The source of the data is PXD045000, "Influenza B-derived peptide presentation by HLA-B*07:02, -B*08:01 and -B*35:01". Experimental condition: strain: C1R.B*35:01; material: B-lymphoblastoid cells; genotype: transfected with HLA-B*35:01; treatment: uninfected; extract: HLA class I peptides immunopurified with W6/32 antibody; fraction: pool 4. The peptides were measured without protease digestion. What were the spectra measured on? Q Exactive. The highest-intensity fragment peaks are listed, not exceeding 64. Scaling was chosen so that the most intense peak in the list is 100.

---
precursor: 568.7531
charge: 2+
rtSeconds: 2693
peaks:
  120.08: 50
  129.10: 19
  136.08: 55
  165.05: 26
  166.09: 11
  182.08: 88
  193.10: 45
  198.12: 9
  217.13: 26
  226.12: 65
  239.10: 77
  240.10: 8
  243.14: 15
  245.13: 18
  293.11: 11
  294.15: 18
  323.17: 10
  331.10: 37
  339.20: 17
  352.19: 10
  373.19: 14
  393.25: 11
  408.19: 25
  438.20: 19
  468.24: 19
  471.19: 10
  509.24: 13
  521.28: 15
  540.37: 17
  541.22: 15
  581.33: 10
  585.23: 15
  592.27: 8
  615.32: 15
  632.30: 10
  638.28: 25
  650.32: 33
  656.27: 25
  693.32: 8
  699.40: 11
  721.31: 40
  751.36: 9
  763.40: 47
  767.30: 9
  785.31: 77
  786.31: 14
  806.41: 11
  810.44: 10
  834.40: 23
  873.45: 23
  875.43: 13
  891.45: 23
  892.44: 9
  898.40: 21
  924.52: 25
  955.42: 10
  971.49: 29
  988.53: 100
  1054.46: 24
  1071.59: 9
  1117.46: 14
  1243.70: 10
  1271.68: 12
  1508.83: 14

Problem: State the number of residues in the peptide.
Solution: The peptide is 10 residues long.

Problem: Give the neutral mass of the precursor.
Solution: The m/z less the proton mass (1.00728), all multiplied by 2, is 1135.492 Da.

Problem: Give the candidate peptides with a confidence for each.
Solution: M(+15.99)PPQDAEIGY, probability 99%

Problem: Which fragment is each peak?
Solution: 136.08 (Y immonium), 182.08 (y1), 239.10 (y2), 323.17 (int PPQ), 352.19 (y3), 438.20 (int PPQD), 509.24 (int PPQDA), 541.22 (int PQDAE), 585.23 (b5), 592.27 (b6-CH4SO), 638.28 (int PPQDAE), 656.27 (b6), 721.31 (b7-CH4SO), 767.30 (b7-H2O), 785.31 (b7), 834.40 (b8-CH4SO), 898.40 (b8), 955.42 (b9)
Likely also present: FPQIEINKM(+15.99)/2 at m/z 568.30, with 245.13 (b2), 294.15 (y2), 373.19 (b3), 408.19 (y3), 615.32 (b5), 650.32 (y5), 763.40 (y6), 891.45 (y7)